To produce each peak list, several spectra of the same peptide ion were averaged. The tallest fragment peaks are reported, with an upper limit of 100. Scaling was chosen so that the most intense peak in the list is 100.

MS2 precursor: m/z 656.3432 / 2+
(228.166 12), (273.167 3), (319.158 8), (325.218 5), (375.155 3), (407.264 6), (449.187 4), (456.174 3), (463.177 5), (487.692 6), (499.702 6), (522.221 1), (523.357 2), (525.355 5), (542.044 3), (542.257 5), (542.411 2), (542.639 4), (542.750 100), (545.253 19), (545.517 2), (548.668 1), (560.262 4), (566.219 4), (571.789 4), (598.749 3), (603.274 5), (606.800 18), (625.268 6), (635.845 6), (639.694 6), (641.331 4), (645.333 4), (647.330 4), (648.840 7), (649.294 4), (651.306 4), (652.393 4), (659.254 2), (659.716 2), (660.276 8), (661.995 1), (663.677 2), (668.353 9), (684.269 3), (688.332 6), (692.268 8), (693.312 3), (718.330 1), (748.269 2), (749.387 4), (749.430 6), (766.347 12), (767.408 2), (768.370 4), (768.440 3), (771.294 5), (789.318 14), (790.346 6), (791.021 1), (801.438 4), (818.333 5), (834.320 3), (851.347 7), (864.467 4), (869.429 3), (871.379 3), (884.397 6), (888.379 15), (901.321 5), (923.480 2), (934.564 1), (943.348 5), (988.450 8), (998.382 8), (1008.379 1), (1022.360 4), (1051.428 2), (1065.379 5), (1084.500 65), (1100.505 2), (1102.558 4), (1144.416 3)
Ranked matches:
1. VKPVVEDPEGDK (99%)
Modified residues: none | Elemental formula: C57H94N14O21 | Theoretical neutral mass: 1310.6718 Da | Matched intensity: 52% | Bond coverage: 9 of 11 | Order not fixed by the main ion series: G10-K12
Peak identities: {"228.166": "b2", "319.158": "y3", "325.218": "b3", "407.264": "b4-NH3", "523.357": "b5", "542.750": "y10++", "545.253": "y5", "606.800": "y11++", "647.330": "parent-H2O++", "652.393": "b6", "660.276": "y6", "767.408": "b7", "771.294": "y7-H2O", "789.318": "y7", "864.467": "b8", "888.379": "y8", "1084.500": "y10"}

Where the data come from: Source species: Zea mays. The fragments were produced by CID.